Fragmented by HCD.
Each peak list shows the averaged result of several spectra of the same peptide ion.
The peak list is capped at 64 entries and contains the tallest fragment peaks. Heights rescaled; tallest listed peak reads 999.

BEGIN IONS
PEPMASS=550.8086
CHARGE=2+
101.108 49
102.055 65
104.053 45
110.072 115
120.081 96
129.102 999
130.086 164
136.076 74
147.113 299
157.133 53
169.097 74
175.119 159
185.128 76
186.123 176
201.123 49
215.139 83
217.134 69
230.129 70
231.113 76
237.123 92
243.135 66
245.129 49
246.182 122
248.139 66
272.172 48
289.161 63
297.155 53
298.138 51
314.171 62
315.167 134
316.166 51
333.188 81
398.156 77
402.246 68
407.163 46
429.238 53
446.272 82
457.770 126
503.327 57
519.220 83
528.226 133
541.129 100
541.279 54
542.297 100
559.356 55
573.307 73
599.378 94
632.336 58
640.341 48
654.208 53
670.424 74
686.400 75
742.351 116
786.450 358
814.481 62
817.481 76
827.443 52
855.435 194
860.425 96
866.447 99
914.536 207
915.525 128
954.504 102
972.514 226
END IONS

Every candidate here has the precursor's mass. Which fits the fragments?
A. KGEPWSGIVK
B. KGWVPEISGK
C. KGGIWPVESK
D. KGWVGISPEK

The answer is A, KGEPWSGIVK.

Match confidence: 99%
Identified fragments:
147.113 y1
246.182 y2
786.450 y7
972.514 y9
186.123 b2
315.167 b3
742.351 b7
855.435 b8
954.504 b9
129.102 y1-18
130.086 y1-17
169.097 b2-17
297.155 b3-18
298.138 b3-17
101.108 a1
827.443 a8
542.297 p-17^2
541.279 int. PWSGI
640.341 int. PWSGIV
102.055 E immonium
316.166 b3+i